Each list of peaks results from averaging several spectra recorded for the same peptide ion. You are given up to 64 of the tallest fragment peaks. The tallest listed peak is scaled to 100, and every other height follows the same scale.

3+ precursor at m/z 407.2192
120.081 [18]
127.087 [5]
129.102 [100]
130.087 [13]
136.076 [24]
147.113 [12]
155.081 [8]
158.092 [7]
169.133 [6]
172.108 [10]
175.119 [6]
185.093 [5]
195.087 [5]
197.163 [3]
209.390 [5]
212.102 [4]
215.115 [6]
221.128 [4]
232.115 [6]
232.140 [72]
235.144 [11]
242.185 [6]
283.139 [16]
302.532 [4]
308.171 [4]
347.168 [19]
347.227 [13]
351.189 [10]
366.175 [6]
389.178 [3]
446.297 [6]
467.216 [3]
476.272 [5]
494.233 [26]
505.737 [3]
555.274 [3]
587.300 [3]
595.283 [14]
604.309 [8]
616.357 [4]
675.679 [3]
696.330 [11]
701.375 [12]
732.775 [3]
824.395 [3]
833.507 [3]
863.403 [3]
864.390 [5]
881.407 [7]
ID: IKPGQTTFDGR 0.99
Mods: none
Chemical formula: C53H86N16O17
Source protein: NADH-quinone oxidoreductase subunit E (nuoE, P0AFD1)
Species: Escherichia coli
Residues whose order the peaks leave open: I1-K2
Ion assignments: 175.119 = y1 +R | 232.140 = y2 +G | 347.168 = y3 +D | 494.233 = y4 +F | 595.283 = y5 +T | 696.330 = y6 +T | 824.395 = y7 +Q | 881.407 = y8 +G | 242.185 = b2 +IK | 158.092 = y1-NH3 | 215.115 = y2-NH3 | 863.403 = y8-H2O | 864.390 = y8-NH3 | 283.139 = int. PGQ | 120.081 = imm(F)

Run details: The biological material was derived from Escherichia coli. Tandem mass spectra were obtained by HCD.